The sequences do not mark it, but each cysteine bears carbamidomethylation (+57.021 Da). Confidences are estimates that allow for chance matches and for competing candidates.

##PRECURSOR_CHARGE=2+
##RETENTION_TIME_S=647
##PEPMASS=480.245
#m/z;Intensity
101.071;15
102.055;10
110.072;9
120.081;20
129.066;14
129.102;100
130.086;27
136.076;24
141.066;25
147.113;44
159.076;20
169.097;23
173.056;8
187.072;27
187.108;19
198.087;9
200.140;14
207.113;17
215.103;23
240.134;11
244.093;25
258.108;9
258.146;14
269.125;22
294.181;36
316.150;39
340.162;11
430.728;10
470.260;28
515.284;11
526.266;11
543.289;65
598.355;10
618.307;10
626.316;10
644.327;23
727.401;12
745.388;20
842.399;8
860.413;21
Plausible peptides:
  VDTTPNQGK - 0.98
Modifications: none; Formula: C39H66N12O16; Theoretical neutral mass: 958.4720 Da; Intensity explained: 47%; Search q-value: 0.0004; Taxon: Homo sapiens; Observed mass: 958.475 Da; Order not shown by the fragments: P5-G8
Annotation: y1-H2O+ 129.102, y5+ 543.289, y1+ 147.113, b3+ 316.150, y1-NH3+ 130.086, b2+ 215.103, y8+ 860.413, y7+ 745.388, a2+ 187.108, immonium Q 101.071, y5-NH3+ 526.266, int. PNQ 340.162, y8-H2O+ 842.399

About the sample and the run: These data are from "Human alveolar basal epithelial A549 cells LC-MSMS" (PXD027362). Sampled organism(s): Homo sapiens. NP40 lysis; anti-vimentin immunoprecipitation with Dynabeads Protein G; SDT elution; reduction, alkylation, trypsin digestion; desalting; nano C18 reversed-phase LC-MS/MS on a Q Exactive HF. Digest: trypsin. Mass spectrometer Q Exactive HF, fragmentation HCD.